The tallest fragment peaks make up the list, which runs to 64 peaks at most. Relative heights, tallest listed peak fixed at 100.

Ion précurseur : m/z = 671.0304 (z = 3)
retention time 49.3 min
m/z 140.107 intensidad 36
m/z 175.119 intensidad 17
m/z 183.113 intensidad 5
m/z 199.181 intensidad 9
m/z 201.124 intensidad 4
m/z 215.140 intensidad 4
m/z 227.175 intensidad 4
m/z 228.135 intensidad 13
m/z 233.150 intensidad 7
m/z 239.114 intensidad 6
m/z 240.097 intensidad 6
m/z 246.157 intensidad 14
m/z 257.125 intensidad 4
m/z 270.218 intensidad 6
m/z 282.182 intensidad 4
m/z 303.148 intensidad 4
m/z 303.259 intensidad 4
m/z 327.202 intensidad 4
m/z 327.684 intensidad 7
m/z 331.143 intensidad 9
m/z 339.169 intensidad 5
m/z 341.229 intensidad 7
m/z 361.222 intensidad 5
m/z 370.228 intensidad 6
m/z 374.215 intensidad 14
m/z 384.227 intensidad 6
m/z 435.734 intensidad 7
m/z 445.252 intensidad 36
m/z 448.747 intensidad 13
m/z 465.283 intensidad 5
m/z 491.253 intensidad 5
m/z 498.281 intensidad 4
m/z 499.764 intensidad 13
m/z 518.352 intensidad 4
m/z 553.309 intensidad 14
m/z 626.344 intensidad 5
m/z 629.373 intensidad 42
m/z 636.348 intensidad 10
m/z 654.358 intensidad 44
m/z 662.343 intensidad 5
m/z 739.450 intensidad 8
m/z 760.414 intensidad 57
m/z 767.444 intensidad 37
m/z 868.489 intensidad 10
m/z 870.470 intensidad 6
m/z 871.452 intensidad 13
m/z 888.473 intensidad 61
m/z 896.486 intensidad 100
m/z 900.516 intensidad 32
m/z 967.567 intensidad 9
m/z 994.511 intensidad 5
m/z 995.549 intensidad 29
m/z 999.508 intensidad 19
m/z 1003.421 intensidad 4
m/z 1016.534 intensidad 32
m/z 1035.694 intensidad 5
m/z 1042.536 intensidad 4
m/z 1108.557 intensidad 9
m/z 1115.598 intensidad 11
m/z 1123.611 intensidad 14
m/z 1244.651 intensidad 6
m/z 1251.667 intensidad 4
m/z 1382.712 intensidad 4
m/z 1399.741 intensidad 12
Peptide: RK(prop)PDTIEVQQMK(prop)AQAR (confidence 90%)
Chemical formula: C85H147N27O27S
Precursor mass error: +0.7 ppm
Share of listed intensity explained: 73%
Cleavages seen: 13 of 15
Precursor neutral mass: 2010.069 Da
Interpreted peaks:
y(1) 175.119
y(2) 246.157
y(3) 374.215
y(4) 445.252
y(5) 629.373
y(6) 760.414
y(7) 888.473
y(8) 1016.534
y(9) 1115.598
y(10) 1244.651
b(2) 341.229
b(4) 553.309
b(5) 654.358
b(5)++ 327.684
b(6) 767.444
b(6)++ 384.227
b(7) 896.486
b(7)++ 448.747
b(8) 995.549
b(8)++ 498.281
b(9) 1123.611
b(10) 1251.667
b(10)++ 626.344
b(11) 1382.712
y(7)-NH3 871.452
y(8)-NH3 999.508
b(5)-H2O 636.348
a(6) 739.450
a(7) 868.489
internal TI 215.140
internal VQ 228.135
internal QQ 257.125
internal K(prop)P 282.182

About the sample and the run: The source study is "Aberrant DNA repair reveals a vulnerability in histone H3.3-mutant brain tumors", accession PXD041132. The sample was prepared from Homo sapiens. The sample: strain: U2OS; material: cells (histone gel bands from total extract). Protease: trypsin. Fragment spectra were generated by HCD and measured on Q Exactive HF.